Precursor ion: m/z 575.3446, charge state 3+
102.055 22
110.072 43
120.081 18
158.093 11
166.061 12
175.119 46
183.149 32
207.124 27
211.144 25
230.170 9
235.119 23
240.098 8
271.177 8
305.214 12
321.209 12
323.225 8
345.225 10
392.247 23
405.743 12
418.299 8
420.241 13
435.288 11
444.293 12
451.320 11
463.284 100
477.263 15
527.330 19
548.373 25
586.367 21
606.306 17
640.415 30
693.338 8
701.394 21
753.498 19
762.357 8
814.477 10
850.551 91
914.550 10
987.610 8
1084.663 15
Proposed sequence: (tmtpro)-SAIPHPLIM(ox)GVIR
Match confidence: 0.90
Could also be: nothing close
Mods: a TMTpro tag on the N-terminus and oxidation on M9
Mass error: -1.1 ppm
Intensity explained: 60%
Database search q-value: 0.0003
Protein: COP9 signalosome complex subunit 2 (COPS2, P61201)
Position in protein: 226-238
Observed mass: 1723.012 Da
Ions assigned:
ion	m/z
b2	463.284
y8-CH4SO	850.551
y1	175.119
immonium H	110.072
y6-CH4SO	640.415
a3	548.373
b1	392.247
y5-CH4SO	527.330
y7-CH4SO	753.498
y10-CH4SO	1084.663
cleaved tag	305.214
y4	444.293
b5²⁺	405.743
a2	435.288
y1-NH3	158.093
y8	914.550
y9-CH4SO	987.610
y2-NH3	271.177

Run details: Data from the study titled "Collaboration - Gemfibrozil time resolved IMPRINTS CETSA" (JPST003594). The sample was sourced from Homo sapiens. Sample conditions: strain: PC3; fraction: 18. The proteins had been digested by trypsin. These are HCD spectra acquired on Q Exactive.